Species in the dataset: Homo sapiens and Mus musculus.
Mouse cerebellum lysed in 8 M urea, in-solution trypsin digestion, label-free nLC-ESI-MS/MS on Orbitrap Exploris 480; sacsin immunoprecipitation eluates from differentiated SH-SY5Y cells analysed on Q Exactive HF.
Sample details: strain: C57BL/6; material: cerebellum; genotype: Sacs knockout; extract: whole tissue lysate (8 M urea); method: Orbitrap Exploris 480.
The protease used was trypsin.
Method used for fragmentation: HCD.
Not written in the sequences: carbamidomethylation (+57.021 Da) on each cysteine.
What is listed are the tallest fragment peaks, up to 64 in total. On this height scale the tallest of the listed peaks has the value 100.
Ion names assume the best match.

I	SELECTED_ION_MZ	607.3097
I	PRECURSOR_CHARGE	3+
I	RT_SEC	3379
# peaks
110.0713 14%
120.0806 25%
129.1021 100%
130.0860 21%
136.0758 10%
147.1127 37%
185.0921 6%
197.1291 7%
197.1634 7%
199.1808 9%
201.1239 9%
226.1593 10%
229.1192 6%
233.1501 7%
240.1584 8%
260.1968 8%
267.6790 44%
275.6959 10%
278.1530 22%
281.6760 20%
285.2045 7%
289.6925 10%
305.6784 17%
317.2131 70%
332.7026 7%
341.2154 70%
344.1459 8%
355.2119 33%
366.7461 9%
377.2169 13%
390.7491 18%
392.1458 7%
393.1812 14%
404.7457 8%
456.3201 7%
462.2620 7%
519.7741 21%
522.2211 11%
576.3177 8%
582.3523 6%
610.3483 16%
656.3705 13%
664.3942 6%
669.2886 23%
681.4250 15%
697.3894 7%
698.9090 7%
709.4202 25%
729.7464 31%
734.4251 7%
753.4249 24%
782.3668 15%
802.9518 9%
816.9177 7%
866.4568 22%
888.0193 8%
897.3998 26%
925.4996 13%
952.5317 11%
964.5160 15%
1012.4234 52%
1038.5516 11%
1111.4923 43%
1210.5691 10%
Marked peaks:
mz,ion
147.1127,y1
278.1530,y2
393.1812,y3
522.2211,y4
669.2886,y5
782.3668,y6
897.3998,y7
1012.4234,y8
1111.4923,y9
1210.5691,y10
285.2045,b2
240.1584,b4^2
610.3483,b5
305.6784,b5^2
709.4202,b6
355.2119,b6^2
404.7457,b7^2
462.2620,b8^2
1038.5516,b9
519.7741,b9^2
576.3177,b10^2
129.1021,y1-18
130.0860,y1-17
582.3523,a5
681.4250,a6
344.1459,int(DDL)
392.1458,int(FED)
120.0806,F immonium
ID: RKPPMVVDDLFEDMK (confidence 99%)
Formula: C80H130N20O24S2 | Calculated mass: 1818.9008 Da | Matched intensity: 52% | Bonds covered: 12 of 14 | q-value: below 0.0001 | Order not fixed by the main ion series: R1-K2